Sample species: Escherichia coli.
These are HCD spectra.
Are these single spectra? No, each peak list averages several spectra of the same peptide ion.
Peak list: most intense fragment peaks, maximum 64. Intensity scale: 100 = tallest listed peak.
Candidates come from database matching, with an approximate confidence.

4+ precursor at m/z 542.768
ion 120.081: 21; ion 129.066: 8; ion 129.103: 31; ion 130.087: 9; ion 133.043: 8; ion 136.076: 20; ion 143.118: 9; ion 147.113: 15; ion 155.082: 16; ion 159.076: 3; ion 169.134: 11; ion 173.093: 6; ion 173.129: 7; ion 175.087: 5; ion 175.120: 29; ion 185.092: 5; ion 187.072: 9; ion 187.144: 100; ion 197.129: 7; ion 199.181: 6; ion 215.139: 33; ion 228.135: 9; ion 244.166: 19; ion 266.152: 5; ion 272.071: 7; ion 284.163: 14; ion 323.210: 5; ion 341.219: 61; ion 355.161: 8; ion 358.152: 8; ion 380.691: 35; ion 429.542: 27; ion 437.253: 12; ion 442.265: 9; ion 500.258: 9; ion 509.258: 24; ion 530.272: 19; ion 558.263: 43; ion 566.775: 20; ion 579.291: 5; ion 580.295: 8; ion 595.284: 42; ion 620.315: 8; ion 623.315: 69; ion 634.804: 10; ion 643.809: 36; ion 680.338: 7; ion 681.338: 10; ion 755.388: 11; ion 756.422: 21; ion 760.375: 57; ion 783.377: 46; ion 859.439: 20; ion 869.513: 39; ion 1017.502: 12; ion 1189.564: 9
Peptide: SLGHYPGAVPGN(deam)GTVHGEVYR
How sure: 99%
Lower-ranked matches: nothing close
PTMs: deamidation on N12 | Formula: C96H142N28O30 | Share of listed intensity explained: 57% | Protein's organism: Escherichia coli | Order taken from the database: S1-Y5, P6-A8, G13-T14, G17-E18, V19-Y20
Annotated peaks: 129.066 internal GA, 136.076 imm. Y, 155.082 internal PG, 159.076 internal GT, 169.134 internal VP-CO, 173.129 a2, 175.120 y1, 187.072 internal GE, 197.129 internal VP, 228.135 internal GAV, 358.152 internal GHY, 380.691 y6++, 429.542 y12+++, 437.253 y3, 500.258 y9-H2O++, 509.258 y9++, 530.272 a5, 558.263 b5, 566.775 y10++, 595.284 y11++, 623.315 y5, 634.804 y12-H2O++, 643.809 y12++, 755.388 a8, 760.375 y6, 783.377 b8, 859.439 y7, 1017.502 y9, 1189.564 y11